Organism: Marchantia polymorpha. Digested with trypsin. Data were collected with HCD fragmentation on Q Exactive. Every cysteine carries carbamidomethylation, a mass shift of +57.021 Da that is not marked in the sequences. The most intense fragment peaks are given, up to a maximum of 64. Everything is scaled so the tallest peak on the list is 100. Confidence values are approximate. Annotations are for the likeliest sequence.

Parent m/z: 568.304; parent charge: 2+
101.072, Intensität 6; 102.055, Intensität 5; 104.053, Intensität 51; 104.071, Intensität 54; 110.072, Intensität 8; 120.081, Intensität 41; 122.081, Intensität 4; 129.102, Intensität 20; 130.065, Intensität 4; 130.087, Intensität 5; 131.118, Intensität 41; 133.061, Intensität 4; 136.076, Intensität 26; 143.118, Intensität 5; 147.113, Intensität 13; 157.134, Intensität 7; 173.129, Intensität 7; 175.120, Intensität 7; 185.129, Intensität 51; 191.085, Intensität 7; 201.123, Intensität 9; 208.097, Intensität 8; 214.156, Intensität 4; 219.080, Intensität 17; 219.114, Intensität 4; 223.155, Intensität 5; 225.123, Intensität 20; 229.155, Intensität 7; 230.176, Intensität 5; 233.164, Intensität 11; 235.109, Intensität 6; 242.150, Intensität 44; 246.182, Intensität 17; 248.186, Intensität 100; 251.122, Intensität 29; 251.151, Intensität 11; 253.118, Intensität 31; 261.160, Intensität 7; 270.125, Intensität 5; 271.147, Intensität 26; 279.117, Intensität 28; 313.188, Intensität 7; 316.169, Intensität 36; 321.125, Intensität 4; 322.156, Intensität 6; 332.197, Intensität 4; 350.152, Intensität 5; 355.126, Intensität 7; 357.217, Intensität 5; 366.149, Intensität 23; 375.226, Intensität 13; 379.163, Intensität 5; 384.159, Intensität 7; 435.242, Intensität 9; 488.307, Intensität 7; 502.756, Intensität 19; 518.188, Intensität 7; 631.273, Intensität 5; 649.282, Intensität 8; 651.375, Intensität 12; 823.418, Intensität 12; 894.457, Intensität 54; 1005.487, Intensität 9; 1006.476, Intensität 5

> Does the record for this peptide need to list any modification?
The answer is no.

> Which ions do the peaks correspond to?
147.113 y1 +K
246.182 y2 +V
375.226 y3 +E
488.307 y4 +L
651.375 y5 +Y
823.418 y7 +GD
894.457 y8 +A
242.150 b2 +IQ
313.188 b3 +A
129.102 y1-H2O
130.087 y1-NH3
229.155 y2-NH3
357.217 y3-H2O
1005.487 y9-NH3
502.756 y9-H2O^2+
225.123 b2-NH3
631.273 b6-NH3
214.156 a2
101.072 imm(Q)
102.055 imm(E)
136.076 imm(Y)

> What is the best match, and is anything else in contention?
IQAGDYLEVK
ID confidence: 99%

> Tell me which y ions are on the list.
y1, y2, y3, y4, y5, y7 and y8.